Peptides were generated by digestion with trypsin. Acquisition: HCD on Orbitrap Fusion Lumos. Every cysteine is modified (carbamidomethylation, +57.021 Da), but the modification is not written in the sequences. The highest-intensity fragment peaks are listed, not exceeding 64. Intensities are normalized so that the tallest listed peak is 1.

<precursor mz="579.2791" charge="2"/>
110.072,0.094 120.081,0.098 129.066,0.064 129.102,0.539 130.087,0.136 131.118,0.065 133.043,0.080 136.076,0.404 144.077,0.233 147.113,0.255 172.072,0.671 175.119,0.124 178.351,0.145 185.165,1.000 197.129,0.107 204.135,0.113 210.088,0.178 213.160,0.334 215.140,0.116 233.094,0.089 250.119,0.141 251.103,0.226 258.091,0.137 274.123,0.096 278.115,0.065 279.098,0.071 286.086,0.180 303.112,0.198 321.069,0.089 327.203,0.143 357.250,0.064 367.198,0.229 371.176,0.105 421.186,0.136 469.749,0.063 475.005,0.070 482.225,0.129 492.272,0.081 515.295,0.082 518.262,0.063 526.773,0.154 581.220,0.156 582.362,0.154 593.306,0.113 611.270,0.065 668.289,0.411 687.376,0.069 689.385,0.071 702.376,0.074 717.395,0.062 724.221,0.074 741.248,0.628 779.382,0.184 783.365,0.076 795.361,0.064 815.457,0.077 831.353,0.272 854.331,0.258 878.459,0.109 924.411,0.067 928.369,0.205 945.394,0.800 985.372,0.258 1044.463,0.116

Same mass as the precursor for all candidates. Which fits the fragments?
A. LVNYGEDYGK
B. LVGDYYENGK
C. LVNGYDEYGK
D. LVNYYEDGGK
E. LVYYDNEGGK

(A)
b and y ions matched: 11 for A, 5 for B, 9 for C, 8 for D and 5 for E.

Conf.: almost certain
Fragment annotation: a2 185.165 | y8 945.394 | y1-H2O 129.102 | y6 668.289 | imm Y 136.076 | b2 213.160 | y7 831.353 | y1 147.113 | y3 367.198 | y8-NH3 928.369 | b3 327.203 | y1-NH3 130.087 | y4 482.225 | y9 1044.463 | y2 204.135 | y5 611.270